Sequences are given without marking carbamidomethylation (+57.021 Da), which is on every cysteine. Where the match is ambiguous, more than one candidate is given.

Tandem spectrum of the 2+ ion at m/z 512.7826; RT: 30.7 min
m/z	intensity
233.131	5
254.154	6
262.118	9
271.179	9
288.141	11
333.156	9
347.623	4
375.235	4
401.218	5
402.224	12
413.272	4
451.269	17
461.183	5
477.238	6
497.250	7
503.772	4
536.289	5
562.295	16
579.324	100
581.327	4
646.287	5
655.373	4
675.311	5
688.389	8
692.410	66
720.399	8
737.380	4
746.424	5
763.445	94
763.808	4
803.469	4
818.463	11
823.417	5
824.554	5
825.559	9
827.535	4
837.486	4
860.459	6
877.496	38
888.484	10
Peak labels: y3+ +YLR at 451.269 | y4+ +Q at 579.324 | y5+ +L at 692.410 | y6+ +A at 763.445 | y7+ +N at 877.496 | b2+ +FN at 262.118 | b3+ +A at 333.156 | y2-NH3+ at 271.179 | y4-NH3+ at 562.295 | y6-NH3+ at 746.424 | y7-NH3+ at 860.459 | parent-H2O++ at 503.772
Proposed sequence: FNALQYLR - confident
Mods: none
Elemental formula: C48H73N13O12
Theoretical neutral mass: 1023.5502 Da
Error: +0.5 ppm
Intensity explained: 69%
Bond coverage: 5 of 7
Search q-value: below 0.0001
Residues the ladder does not order: Y6-R8

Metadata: Material from Homo sapiens was analysed. Digested with trypsin. Instrument of acquisition: maXis.